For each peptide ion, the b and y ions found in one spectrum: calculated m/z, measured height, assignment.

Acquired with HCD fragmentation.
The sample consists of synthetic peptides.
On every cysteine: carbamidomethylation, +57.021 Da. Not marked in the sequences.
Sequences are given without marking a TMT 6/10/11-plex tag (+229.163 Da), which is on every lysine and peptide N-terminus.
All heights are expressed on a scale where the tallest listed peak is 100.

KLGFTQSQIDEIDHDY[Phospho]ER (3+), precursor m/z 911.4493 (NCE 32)
175.119=24 y(1)
350.760=7 b(2)²⁺
379.270=6 b(3)²⁺
400.142=7 y(5)²⁺
452.805=11 b(4)²⁺
457.656=9 y(6)²⁺
503.328=18 b(5)²⁺
514.198=6 y(7)²⁺
547.191=34 y(3)
567.358=45 b(6)²⁺
578.719=9 y(8)²⁺
587.428=11 b(1)
610.874=45 b(7)²⁺
636.232=11 y(9)²⁺
662.218=18 y(4)
674.903=100 b(8)²⁺
692.774=12 y(10)²⁺
700.512=5 b(2)
731.445=47 b(9)²⁺
788.959=75 b(10)²⁺
799.277=73 y(5)
853.480=60 b(11)²⁺
910.022=20 b(12)²⁺
914.304=36 y(6)
967.535=52 b(13)²⁺
1005.650=10 b(5)
1027.388=11 y(7)
1036.065=8 b(14)²⁺
1093.578=14 b(15)²⁺
1156.431=14 y(8)
1271.458=34 y(9)
1279.615=13 b(17)²⁺
1348.799=6 b(8)
1384.542=15 y(10)

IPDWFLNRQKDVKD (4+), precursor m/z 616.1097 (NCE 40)
343.254=79 b(1)
449.610=4 y(7)³⁺
487.624=2 y(8)³⁺
491.303=10 y(2)
531.832=8 y(5)²⁺
555.334=92 b(3)
574.342=2 y(10)³⁺
590.371=35 y(3)
595.861=17 y(6)²⁺
624.689=31 b(11)³⁺
636.359=100 b(8)²⁺
705.398=8 y(4)
707.062=73 y(13)³⁺
730.933=4 y(8)²⁺
741.413=25 b(4)
787.475=6 y(9)²⁺
861.009=4 y(10)²⁺
888.482=15 b(5)
954.049=4 y(11)²⁺
1001.566=4 b(6)
1060.089=8 y(13)²⁺

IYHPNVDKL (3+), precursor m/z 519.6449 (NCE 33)
132.102=3 y(1)
322.192=14 b(3)²⁺
343.254=14 b(1)
427.740=36 b(5)²⁺
457.779=76 y(6)²⁺
477.274=7 b(6)²⁺
489.360=33 y(2)
506.318=57 b(2)
534.787=8 b(7)²⁺
604.387=47 y(3)
643.377=100 b(3)
703.455=37 y(4)
817.498=22 y(5)
914.551=10 y(6)

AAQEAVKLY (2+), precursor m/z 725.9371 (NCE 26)
301.207=20 b(1)
372.244=16 b(2)
500.303=12 b(3)
578.858=71 b(7)²⁺
629.346=20 b(4)
635.400=100 b(8)²⁺
652.423=23 y(3)
700.383=20 b(5)
751.492=11 y(4)
799.451=23 b(6)
822.529=21 y(5)
951.571=17 y(6)
1079.630=18 y(7)
1150.667=32 y(8)

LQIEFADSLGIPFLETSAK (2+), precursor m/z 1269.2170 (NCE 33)
343.254=17 b(1)
376.276=21 y(1)
447.313=11 y(2)
471.313=32 b(2)
534.345=14 y(3)
584.397=18 b(3)
635.393=21 y(4)
713.440=34 b(4)
746.435=2 y(12)²⁺
764.435=13 y(5)
860.508=19 b(5)
877.519=9 y(6)
931.545=14 b(6)
1024.588=3 y(7)
1046.572=38 b(7)
1121.640=100 y(8)
1133.604=16 b(8)
1234.724=6 y(9)
1246.688=14 b(9)
1291.746=20 y(10)
1303.710=38 b(10)
1404.830=5 y(11)
1416.794=39 b(11)
1491.862=17 y(12)
1606.889=7 y(13)
1660.915=1 b(13)
1677.926=5 y(14)
1824.995=4 y(15)
1954.037=3 y(16)

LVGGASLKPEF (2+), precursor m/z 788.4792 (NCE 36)
343.254=90 b(1)
392.182=12 y(3)
442.323=44 b(2)
499.344=16 b(3)
556.366=16 b(4)
592.892=100 b(8)²⁺
627.403=23 b(5)
641.418=4 b(9)²⁺
705.940=25 b(10)²⁺
714.435=35 b(6)
749.440=29 y(4)
827.519=24 b(7)
862.524=6 y(5)
949.556=10 y(6)
1020.593=4 y(7)
1077.614=6 y(8)
1134.636=22 y(9)
1184.777=4 b(8)
1233.704=17 y(10)

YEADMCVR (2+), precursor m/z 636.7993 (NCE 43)
175.119=59 y(1)
274.187=14 y(2)
393.234=16 b(1)
434.218=6 y(3)
522.276=22 b(2)
565.258=83 y(4)
593.313=14 b(3)
680.285=3 y(5)
708.340=100 b(4)
751.323=15 y(6)
839.381=19 b(5)
880.365=10 y(7)
999.411=7 b(6)

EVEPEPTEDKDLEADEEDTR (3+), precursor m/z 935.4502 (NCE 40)
175.119=19 y(1)
276.167=100 y(2)
359.213=54 b(1)
391.194=5 y(3)
458.281=24 b(2)
520.236=5 y(4)
587.324=37 b(3)
649.279=20 y(5)
684.377=3 b(4)
764.306=3 y(6)
775.381=4 y(11)²⁺
813.419=14 b(5)
832.894=1 y(12)²⁺
835.343=9 y(7)
864.441=4 b(11)²⁺
897.416=1 y(13)²⁺
964.385=4 y(8)
996.466=3 y(15)²⁺
1011.520=1 b(7)
1077.469=14 y(9)
1109.513=1 y(17)²⁺
1140.562=1 b(8)
1192.496=3 y(10)
1255.589=3 b(9)

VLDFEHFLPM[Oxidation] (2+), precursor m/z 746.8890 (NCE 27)
166.053=4 y(1)
263.106=100 y(2)
329.239=1 b(1)
376.190=10 y(3)
485.763=35 b(6)²⁺
523.258=1 y(4)
557.350=7 b(3)
559.298=48 b(7)²⁺
615.840=38 b(8)²⁺
660.317=1 y(5)
664.366=2 b(9)²⁺
704.418=2 b(4)
833.461=14 b(5)
970.520=13 b(6)
1117.588=21 b(7)
1230.672=48 b(8)